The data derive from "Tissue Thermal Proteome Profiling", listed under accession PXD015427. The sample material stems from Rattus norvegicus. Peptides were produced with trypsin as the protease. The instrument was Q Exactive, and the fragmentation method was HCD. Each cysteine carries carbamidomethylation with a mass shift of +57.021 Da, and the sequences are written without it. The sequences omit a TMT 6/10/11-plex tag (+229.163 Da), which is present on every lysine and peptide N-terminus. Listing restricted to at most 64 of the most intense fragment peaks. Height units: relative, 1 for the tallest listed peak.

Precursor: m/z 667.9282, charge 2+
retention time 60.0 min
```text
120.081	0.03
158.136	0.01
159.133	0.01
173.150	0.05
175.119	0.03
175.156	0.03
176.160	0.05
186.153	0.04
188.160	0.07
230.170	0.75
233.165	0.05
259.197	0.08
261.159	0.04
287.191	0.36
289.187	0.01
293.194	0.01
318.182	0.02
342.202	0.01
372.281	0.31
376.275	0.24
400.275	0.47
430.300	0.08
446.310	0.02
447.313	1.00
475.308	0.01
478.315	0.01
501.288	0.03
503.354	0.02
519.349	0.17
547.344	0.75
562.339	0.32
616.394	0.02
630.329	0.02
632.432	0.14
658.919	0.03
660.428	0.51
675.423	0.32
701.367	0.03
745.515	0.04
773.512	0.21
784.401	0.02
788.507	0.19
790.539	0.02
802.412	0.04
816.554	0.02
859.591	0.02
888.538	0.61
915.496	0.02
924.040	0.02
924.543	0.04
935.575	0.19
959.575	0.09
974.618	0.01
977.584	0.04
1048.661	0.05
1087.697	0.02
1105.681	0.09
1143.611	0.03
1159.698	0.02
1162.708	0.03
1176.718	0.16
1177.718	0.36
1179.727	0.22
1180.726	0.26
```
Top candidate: GLFIIDAK - high, 99%
Calculated mass: 1333.8375 Da | Bonds covered: 7 of 7 | Observed mass: 1333.842 Da | Residues the ladder does not order: none
Fragment ions:
376.275 y1
447.313 y2
562.339 y3
675.423 y4
788.507 y5
935.575 y6
1048.661 y7
287.191 b1
400.275 b2
547.344 b3
660.428 b4
773.512 b5
888.538 b6
959.575 b7
259.197 a1
372.281 a2
519.349 a3
632.432 a4
745.515 a5
658.919 precursor-H2O++
233.165 internal LF-CO
261.159 internal LF
342.202 internal IID
120.081 imm F
230.170 whole tag